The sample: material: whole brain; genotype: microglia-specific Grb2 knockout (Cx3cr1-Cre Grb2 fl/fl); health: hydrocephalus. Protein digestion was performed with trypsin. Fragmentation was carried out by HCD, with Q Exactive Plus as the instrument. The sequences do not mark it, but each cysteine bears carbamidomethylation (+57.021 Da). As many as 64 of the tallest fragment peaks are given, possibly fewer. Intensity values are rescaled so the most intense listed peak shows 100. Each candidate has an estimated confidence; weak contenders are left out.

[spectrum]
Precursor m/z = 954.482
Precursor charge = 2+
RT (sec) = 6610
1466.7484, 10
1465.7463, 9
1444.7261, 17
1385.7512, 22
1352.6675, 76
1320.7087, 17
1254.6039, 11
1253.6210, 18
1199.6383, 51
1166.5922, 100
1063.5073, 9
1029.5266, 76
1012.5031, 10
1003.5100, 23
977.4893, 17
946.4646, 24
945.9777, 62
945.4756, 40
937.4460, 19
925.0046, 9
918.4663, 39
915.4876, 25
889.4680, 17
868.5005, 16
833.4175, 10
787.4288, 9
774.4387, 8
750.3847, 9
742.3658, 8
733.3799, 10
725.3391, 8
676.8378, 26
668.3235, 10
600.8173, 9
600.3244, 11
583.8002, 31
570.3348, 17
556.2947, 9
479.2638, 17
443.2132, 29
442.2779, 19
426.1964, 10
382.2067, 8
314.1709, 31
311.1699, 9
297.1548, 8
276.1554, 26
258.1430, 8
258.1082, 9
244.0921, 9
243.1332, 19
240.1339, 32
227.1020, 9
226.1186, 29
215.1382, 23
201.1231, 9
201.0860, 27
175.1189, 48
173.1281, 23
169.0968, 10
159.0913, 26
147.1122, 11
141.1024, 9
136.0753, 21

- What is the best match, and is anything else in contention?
    ELAELWHNQEELLQR 99%

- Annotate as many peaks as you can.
  immonium W	159.0913
y(1)	175.1189
AE internal	201.0860
a(2)	215.1382
b(2)	243.1332
QE internal	258.1082
b(3)	314.1709
b(4)	443.2132
b(5)	556.2947
y(9)(2+)	583.8002
y(10)-17(2+)	668.3235
y(10)(2+)	676.8378
y(11)(2+)	733.3799
y(6)	787.4288
y(13)(2+)	833.4175
y(7)	915.4876
p-18(2+)	945.4756
p-17(2+)	945.9777
y(8)-17	1012.5031
y(8)	1029.5266
y(9)	1166.5922
y(10)	1352.6675
y(11)	1465.7463
y(11) iso1	1466.7484

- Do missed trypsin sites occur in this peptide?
  Zero missed sites.

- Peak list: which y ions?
  y1, y6, y7, y8, y9, y10, y11 and y13.

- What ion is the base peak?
  The identity of the m/z 1166.5922 peak is y(9): the last 9 residues (HNQEELLQR), charge 1+.

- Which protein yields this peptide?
  Enhancer of mRNA-decapping protein 4 (Edc4, Q3UJB9), residues 965 to 979.